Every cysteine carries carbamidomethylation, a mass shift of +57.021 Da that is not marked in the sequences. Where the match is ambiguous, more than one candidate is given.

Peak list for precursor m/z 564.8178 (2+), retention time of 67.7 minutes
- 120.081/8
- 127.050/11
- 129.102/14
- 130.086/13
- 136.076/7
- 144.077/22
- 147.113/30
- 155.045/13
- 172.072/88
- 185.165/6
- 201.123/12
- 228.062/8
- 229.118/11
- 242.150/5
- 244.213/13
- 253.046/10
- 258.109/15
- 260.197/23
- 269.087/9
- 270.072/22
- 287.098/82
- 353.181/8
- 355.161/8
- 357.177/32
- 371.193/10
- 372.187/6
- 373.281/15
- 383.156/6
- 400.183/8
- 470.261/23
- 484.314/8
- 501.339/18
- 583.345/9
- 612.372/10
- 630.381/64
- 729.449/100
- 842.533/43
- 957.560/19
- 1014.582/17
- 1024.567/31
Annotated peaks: y1 +K 147.113 | y2 +L 260.197 | y3 +I 373.281 | y4 +Q 501.339 | y5 +E 630.381 | y6 +V 729.449 | y7 +I 842.533 | y8 +D 957.560 | y9 +G 1014.582 | b2 +NG 172.072 | b3 +D 287.098 | b4 +I 400.183 | y1-H2O 129.102 | y1-NH3 130.086 | y4-NH3 484.314 | y5-H2O 612.372 | b2-NH3 155.045 | b3-H2O 269.087 | b3-NH3 270.072 | b4-NH3 383.156 | a2 144.077 | a4 372.187 | internal DI-CO 201.123 | internal DI 229.118 | internal QI 242.150 | internal EQ 258.109 | internal EQI-H2O 353.181 | internal VEQ 357.177 | internal EQI 371.193 | internal IVEQ 470.261
Top hit: NGDIVEQILK
Reliability: 99%
Theoretical neutral mass: 1127.6186 Da
Bond coverage: 9 of 9
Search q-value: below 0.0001
Taxon: Entamoeba histolytica
Measured neutral mass: 1127.621 Da
Order not fixed by the main ion series: none

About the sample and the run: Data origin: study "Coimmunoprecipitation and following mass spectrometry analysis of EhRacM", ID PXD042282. The sample derives from Entamoeba histolytica HM-1:IMSS. Experimental condition: strain: HM-1:IMSS; material: trophozoites; genotype: empty vector (pEhEx-HA mock); treatment: DSP crosslinking; medium: BIS medium; extract: anti-HA co-immunoprecipitation eluate. Protease for the digest: trypsin. Tandem mass spectra were obtained on Orbitrap Fusion Lumos.